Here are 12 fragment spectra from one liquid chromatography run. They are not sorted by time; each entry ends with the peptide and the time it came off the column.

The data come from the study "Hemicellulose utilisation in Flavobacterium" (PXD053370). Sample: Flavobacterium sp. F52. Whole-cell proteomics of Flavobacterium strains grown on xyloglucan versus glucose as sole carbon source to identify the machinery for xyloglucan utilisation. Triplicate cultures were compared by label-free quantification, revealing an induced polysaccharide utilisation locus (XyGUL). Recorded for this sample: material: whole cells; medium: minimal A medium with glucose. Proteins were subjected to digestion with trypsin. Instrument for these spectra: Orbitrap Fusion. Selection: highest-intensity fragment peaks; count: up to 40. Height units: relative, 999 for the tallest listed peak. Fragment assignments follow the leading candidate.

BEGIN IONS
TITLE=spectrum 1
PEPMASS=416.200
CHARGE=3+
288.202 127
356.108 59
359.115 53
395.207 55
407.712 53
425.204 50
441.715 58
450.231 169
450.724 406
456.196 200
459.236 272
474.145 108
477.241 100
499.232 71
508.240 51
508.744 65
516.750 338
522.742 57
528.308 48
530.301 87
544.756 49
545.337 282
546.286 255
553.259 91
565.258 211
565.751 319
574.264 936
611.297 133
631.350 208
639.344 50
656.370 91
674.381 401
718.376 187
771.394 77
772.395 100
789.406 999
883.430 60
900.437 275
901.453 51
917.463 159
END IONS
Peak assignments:
mz,ion
288.20,y2+
545.34,y4+
674.38,y5+
789.41,y6+
395.21,y6++
917.46,y7+
459.24,y7++
516.75,y8++
574.26,y9++
528.31,y4-NH3+
656.37,y5-H2O+
771.39,y6-H2O+
900.44,y7-NH3+
450.23,y7-H2O++
450.72,y7-NH3++
508.24,y8-NH3++
565.26,y9-H2O++
565.75,y9-NH3++
474.15,internal DDQD
508.74,y8-NH3++ iso1
Proposed peptide: VDDQDEEKIR
Estimated confidence: near certain
tR = 12.0 min

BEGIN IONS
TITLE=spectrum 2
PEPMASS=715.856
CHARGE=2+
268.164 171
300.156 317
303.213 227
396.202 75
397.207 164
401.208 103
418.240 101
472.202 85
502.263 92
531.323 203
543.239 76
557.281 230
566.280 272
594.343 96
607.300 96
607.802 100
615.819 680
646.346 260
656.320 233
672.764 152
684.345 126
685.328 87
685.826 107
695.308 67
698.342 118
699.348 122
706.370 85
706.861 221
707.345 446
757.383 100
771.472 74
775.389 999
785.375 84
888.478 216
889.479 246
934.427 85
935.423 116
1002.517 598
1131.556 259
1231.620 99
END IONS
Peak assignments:
mz,ion
303.21,y2+
418.24,y3+
531.32,y4+
646.35,y5+
775.39,y6+
888.48,y7+
1002.52,y8+
1131.56,y9+
566.28,y9++
615.82,y10++
300.16,b3+
543.24,b5+
656.32,b6+
785.38,b7+
401.21,y3-NH3+
757.38,y6-H2O+
557.28,y9-H2O++
607.30,y10-NH3++
706.86,p-H2O++
707.35,p-NH3++
472.20,internal EVEN
607.80,y10-NH3++ iso1
Proposed peptide: AEVENIEDIDKR
Estimated confidence: near certain
tR = 21.2 min

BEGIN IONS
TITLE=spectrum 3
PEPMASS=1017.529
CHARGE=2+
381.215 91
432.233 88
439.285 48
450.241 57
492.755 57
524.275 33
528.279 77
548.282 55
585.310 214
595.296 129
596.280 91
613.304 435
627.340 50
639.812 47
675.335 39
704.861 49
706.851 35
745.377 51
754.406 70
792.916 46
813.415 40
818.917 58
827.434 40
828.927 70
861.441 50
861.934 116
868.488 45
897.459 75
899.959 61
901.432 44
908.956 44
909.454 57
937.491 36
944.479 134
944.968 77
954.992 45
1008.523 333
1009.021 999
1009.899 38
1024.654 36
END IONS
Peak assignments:
mz,ion
381.22,y3+
528.28,y4+
627.34,y5+
868.49,y7+
792.92,y13++
861.44,y14++
450.24,b4+
613.30,b5+
827.43,b14++
908.96,b15++
944.48,b16++
944.97,y16-NH3++
432.23,b4-H2O+
595.30,b5-H2O+
596.28,b5-NH3+
745.38,b13-NH3++
818.92,b14-NH3++
899.96,b15-H2O++
585.31,a5+
1008.52,p-H2O++
1009.02,p-NH3++
909.45,b15++ iso1
Proposed peptide: QLAHYPYHVGQIVFYAK
Estimated confidence: near certain
tR = 32.5 min

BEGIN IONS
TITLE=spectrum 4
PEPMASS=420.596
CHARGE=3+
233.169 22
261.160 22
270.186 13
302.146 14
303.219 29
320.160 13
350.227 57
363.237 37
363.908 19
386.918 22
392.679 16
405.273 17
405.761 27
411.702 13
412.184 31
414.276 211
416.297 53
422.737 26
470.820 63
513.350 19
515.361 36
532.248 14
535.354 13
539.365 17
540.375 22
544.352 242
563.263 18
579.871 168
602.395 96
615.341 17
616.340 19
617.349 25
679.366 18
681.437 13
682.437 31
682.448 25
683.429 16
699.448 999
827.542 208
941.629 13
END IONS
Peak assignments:
mz,ion
416.30,y3+
515.36,y4+
602.40,y5+
699.45,y6+
350.23,y6++
827.54,y7+
414.28,y7++
470.82,y8++
544.35,y9++
363.24,y9+++
579.87,y10++
386.92,y10+++
320.16,b3+
681.44,y6-H2O+
405.27,y7-H2O++
405.76,y7-NH3++
535.35,y9-H2O++
302.15,b3-H2O+
261.16,internal FI
Proposed peptide: TAFIKPSVIKR
Estimated confidence: near certain
tR = 18.5 min

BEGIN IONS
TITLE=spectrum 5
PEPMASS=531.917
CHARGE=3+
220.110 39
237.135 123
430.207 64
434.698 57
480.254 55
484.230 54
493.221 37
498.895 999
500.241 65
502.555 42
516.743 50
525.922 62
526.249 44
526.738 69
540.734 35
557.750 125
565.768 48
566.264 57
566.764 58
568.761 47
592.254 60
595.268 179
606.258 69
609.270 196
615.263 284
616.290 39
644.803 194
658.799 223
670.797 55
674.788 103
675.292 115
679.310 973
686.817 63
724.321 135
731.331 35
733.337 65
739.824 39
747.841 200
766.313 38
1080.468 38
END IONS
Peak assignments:
mz,ion
557.75,y8++
615.26,y9++
679.31,y10++
747.84,y11++
498.90,y11+++
237.14,b2+
480.25,b4+
484.23,b8++
658.80,b10++
724.32,b11++
606.26,y9-H2O++
670.80,y10-NH3++
Proposed peptide: VHKDSERDYWMK
Estimated confidence: near certain
tR = 14.5 min

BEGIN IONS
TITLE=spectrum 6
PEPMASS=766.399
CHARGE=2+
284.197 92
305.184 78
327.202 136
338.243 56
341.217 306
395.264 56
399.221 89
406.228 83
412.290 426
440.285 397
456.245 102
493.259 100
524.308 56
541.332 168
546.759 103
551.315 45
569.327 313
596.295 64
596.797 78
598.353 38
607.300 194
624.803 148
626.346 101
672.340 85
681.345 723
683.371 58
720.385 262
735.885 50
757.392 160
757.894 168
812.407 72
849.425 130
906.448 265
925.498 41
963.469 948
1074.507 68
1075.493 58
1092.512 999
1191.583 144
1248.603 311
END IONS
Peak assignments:
mz,ion
305.18,y3+
406.23,y4+
493.26,y5+
607.30,y6+
720.39,y7+
849.43,y8+
906.45,y9+
963.47,y10+
1092.51,y11+
546.76,y11++
1191.58,y12+
596.30,y12++
1248.60,y13+
624.80,y13++
681.35,y14++
284.20,b3+
341.22,b4+
440.29,b5+
569.33,b6+
626.35,b7+
683.37,b8+
812.41,b9+
925.50,b10+
1074.51,y11-H2O+
1075.49,y11-NH3+
672.34,y14-H2O++
551.32,b6-H2O+
412.29,a5+
541.33,a6+
598.35,a7+
757.39,p-H2O++
757.89,p-NH3++
399.22,internal LGVE
596.80,y12++ iso1
Proposed peptide: GILGVEGGELNSTASK
Estimated confidence: near certain
tR = 28.8 min

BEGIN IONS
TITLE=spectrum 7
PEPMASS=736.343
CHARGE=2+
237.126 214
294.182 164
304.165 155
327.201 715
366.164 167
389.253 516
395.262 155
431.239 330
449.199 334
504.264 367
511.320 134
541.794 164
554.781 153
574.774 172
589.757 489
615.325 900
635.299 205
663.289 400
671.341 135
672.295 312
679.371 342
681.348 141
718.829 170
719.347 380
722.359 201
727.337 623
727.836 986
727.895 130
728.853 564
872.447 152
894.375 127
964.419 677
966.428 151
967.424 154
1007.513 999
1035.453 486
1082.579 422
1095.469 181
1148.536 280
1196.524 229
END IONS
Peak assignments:
mz,ion
294.18,y2+
431.24,y3+
722.36,y6+
966.43,y8+
1095.47,y9+
1196.52,y10+
672.30,y11++
635.30,b5+
894.38,b8+
589.76,b10++
663.29,b11++
727.34,p-H2O++
727.84,p-NH3++
967.42,y8+ iso1
Proposed peptide: KFTEEDGSFHFK
Estimated confidence: near certain
tR = 21.9 min

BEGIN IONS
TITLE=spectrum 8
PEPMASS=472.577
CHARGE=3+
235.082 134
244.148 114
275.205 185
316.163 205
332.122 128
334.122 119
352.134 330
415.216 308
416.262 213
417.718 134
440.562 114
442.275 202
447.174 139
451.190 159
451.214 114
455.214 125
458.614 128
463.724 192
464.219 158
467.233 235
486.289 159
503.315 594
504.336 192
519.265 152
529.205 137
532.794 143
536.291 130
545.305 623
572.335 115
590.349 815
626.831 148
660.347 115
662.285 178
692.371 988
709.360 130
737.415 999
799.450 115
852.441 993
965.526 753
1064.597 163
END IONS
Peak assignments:
mz,ion
275.21,y2+
503.32,y4+
590.35,y5+
737.42,y6+
852.44,y7+
965.53,y8+
1064.60,y9+
532.79,y9++
626.83,y11++
352.13,b3+
486.29,y4-NH3+
572.34,y5-H2O+
417.72,y7-H2O++
334.12,b3-H2O+
Proposed peptide: YGMVIDFSDLKK
Estimated confidence: very likely
Close rivals: FGM[+15.9949]VIDFSDLKK [long shot]
tR = 37.2 min

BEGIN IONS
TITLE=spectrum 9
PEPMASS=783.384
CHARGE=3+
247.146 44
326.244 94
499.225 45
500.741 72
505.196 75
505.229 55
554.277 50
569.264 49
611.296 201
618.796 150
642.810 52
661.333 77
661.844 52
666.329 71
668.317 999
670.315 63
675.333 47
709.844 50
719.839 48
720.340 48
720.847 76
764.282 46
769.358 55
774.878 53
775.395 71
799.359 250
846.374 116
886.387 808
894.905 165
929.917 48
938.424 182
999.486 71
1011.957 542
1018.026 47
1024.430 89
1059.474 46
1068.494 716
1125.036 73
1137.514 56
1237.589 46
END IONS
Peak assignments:
mz,ion
554.28,y4+
611.30,y5+
668.32,y6+
799.36,y7+
886.39,y8+
999.49,y9+
846.37,y15++
894.91,y16++
938.42,y17++
1011.96,y18++
1068.49,y19++
1125.04,y20++
326.24,b3+
618.80,b11++
675.33,b12++
775.40,b14++
929.92,y17-NH3++
1059.47,y19-H2O++
666.33,b12-H2O++
Proposed peptide: VLIFSPHPDDDIISMGGTFMR
Estimated confidence: near certain
tR = 42.3 min

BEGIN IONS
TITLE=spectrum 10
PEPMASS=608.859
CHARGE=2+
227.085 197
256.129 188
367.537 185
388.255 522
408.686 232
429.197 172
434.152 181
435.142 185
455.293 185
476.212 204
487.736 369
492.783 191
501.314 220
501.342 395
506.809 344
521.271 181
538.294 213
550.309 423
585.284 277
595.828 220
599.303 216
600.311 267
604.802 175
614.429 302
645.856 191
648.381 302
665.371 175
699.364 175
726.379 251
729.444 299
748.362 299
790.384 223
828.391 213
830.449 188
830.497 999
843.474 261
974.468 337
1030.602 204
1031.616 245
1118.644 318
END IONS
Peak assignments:
mz,ion
388.26,y3+
501.34,y4+
614.43,y5+
729.44,y6+
830.50,y7+
1030.60,y9+
506.81,y9-H2O++
256.13,b3-H2O+
585.28,b6-H2O+
Proposed peptide: VSSLTDLILQK
Estimated confidence: near certain
tR = 39.7 min

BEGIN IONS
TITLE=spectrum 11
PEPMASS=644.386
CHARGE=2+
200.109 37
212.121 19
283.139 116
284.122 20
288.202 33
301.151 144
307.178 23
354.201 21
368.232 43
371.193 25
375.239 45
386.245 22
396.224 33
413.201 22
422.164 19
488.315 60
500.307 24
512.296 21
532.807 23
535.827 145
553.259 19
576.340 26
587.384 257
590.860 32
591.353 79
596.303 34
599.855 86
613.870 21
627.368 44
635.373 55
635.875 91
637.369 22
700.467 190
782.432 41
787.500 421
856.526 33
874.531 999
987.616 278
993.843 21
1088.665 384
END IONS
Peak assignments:
mz,ion
288.20,y2+
375.24,y3+
488.32,y4+
587.38,y5+
700.47,y6+
787.50,y7+
874.53,y8+
987.62,y9+
1088.67,y10+
301.15,b3+
856.53,y8-H2O+
535.83,y10-H2O++
599.86,y11-H2O++
283.14,b3-H2O+
284.12,b3-NH3+
396.22,b4-H2O+
782.43,b8-H2O+
635.37,p-H2O++
635.88,p-NH3++
Proposed peptide: AQTISSLVLSLR
Estimated confidence: near certain
tR = 41.3 min

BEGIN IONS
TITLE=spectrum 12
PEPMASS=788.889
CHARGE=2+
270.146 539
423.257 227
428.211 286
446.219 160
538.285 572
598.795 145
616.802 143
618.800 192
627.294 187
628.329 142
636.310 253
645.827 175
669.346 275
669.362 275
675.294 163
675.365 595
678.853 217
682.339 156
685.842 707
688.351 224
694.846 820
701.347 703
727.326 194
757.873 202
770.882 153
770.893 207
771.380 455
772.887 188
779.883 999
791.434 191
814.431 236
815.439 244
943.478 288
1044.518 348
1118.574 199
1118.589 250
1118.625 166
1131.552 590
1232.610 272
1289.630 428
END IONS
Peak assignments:
mz,ion
423.26,y3+
538.29,y4+
701.35,y5+
814.43,y6+
943.48,y7+
1044.52,y8+
1131.55,y9+
1232.61,y10+
616.80,y10++
1289.63,y11+
694.85,y12++
446.22,b5+
636.31,y11-H2O++
685.84,y12-H2O++
270.15,b3-H2O+
428.21,b5-H2O+
779.88,p-H2O++
815.44,y6+ iso1
Proposed peptide: STVGTSTEIYDYIK
Estimated confidence: very likely
Close rivals: STVGTSTEIYDYLK [long shot]
tR = 34.7 min